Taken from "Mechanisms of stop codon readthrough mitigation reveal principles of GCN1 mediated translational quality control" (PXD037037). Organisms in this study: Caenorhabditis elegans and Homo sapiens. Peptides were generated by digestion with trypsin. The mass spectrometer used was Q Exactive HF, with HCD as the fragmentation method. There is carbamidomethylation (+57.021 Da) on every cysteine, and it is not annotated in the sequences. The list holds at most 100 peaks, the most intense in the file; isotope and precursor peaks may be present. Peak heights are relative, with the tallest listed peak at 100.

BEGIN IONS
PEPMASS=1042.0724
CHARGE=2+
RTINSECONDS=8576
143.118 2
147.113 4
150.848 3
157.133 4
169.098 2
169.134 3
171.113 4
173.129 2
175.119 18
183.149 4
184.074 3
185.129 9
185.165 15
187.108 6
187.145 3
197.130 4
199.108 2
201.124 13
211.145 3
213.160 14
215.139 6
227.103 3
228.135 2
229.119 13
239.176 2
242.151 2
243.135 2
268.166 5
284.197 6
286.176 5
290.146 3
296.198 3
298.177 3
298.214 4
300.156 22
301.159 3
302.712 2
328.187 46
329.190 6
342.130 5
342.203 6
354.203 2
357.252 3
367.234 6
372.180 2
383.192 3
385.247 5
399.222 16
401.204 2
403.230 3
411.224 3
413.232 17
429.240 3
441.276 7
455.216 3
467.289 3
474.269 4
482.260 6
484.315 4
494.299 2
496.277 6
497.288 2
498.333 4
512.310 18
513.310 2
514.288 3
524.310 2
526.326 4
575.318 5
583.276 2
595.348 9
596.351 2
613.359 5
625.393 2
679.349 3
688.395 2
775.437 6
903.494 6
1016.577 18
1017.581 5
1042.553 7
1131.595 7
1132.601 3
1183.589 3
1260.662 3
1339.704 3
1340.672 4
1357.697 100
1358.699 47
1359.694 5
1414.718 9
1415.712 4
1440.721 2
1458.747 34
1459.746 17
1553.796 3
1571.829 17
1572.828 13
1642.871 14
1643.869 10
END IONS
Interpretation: VIDIALTPEDIQSLTALDR (0.99)
PTMs: none | Chemical formula: C91H155N23O32 | Theoretical neutral mass: 2082.1208 Da | Mass error: +4.5 ppm | Matched intensity: 76% | Cleavages seen: 17 of 18 | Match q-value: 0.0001 | Protein: NADP-dependent oxidoreductase domain-containing protein (CELE_F53F1.2, P91997) | Position in protein: 266-284 | Organism: Caenorhabditis elegans | Precursor neutral mass: 2082.130 Da
Peak labels: 1357.697: y12 | 1358.699: y12 isotope | 328.187: b3 | 1458.747: y13 | 300.156: internal-DIA | 512.310: b5 | 175.119: y1 | 1016.577: y9 | 1571.829: y14 | 1459.746: y13 isotope | 185.165: a2 | 1642.871: y15 | 213.160: b2 | 1572.828: y14 isotope | 229.119: internal-ID | 201.124: internal-SL | 1643.869: y15 isotope | 185.129: internal-IA | 1131.595: y10 | 441.276: b4 | 342.203: internal-IDI | 215.139: internal-LT | 903.494: y8 | 775.437: y7 | 329.190: b3 isotope | 286.176: internal-ALT | 1359.694: y12 2nd isotope | 268.166: internal-ALT-H2O | 575.318: y5 | 1017.581: y9 isotope | 342.130: internal-PED | 474.269: y4 | 197.130: internal-LT-H2O | 484.315: a5 | 171.113: internal-TP-CO | 1340.672: y12-NH3 | 157.133: internal-IA-CO | 298.214: internal-IAL | 679.349: y12++ | 403.230: y3 | 1339.704: y12-H2O | 1260.662: y11 | 290.146: y2 | 187.145: internal-LT-CO | 1132.601: y10 isotope | 227.103: internal-PE | 301.159: internal-DIA isotope | 455.216: internal-PEDI | 583.276: internal-PEDIQ | 242.151: internal-IQ | 513.310: b5 isotope | 688.395: y6 | 173.129: internal-SL-CO | 494.299: b5-H2O | 401.204: internal-TALD | 625.393: b6 | 1440.721: y13-H2O | 199.108: internal-TP